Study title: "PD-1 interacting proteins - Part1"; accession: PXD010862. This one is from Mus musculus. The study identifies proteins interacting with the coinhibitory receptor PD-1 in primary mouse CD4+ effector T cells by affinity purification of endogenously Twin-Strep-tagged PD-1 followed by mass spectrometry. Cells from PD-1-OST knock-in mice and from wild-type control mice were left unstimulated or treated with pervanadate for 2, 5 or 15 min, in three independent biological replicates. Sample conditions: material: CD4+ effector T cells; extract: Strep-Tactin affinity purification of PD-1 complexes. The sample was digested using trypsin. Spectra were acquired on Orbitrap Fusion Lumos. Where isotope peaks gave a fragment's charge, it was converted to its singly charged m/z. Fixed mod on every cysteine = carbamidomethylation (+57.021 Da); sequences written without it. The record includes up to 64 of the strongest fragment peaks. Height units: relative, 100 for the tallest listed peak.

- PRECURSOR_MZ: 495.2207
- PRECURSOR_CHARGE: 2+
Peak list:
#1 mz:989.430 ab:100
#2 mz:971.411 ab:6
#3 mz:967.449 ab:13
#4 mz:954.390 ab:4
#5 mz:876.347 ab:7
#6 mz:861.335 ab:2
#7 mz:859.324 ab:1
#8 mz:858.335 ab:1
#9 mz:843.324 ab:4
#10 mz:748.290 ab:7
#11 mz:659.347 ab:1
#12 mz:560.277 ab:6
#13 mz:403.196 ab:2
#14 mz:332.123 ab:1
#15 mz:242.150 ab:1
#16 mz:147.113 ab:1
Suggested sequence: IQDWYDK with a sodium ion in place of a proton (+21.982 Da) (unlocalised)
Probability: 40%
Labelled peaks: y1 at 147.113, b2 at 242.150, y5 at 748.290, b6 at 843.324, y6-H2O at 858.335, y6-NH3 at 859.324, y6 at 876.347, precursor at 989.430